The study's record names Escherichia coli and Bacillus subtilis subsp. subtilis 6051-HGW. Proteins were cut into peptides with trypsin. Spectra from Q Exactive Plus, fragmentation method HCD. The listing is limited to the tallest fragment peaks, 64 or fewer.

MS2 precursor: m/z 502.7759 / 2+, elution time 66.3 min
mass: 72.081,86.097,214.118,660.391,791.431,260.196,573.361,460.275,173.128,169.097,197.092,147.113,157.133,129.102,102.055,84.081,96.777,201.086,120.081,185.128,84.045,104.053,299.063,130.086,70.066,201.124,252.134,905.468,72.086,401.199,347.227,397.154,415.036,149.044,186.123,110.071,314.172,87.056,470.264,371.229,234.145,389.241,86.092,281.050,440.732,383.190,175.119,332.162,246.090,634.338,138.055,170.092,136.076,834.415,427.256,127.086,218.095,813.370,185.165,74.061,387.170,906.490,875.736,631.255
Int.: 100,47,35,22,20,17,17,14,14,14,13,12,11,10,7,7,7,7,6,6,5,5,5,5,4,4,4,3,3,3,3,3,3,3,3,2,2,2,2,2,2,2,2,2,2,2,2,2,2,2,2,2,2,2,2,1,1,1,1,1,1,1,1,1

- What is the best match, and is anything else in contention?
  * VNMSIAELK (confidence 99%)

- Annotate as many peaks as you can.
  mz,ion
147.113,y1
260.196,y2
389.241,y3
460.275,y4
573.361,y5
660.391,y6
791.431,y7
905.468,y8
214.118,b2
129.102,y1-H2O
130.086,y1-NH3
371.229,y3-H2O
197.092,b2-NH3
186.123,a2
157.133,internal IA-CO
173.128,internal SI-CO
185.128,internal IA
201.086,internal AE
201.124,internal SI
218.095,internal NM-CO
246.090,internal NM
314.172,internal IAE
332.162,internal MSI
401.199,internal SIAE
427.256,internal IAEL
72.081,immonium V
84.045,immonium E-H2O
84.081,immonium K-NH3
86.097,immonium L/I
87.056,immonium N
102.055,immonium E
104.053,immonium M

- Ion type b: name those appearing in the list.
  b2.

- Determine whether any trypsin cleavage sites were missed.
  Count: 0.

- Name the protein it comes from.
  Peptidoglycan endopeptidase LytF (lytF, O07532, Bacillus subtilis), residues 191 to 199.

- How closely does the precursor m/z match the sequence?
  Calculated m/z 502.7759 implies an error of 0.0 ppm.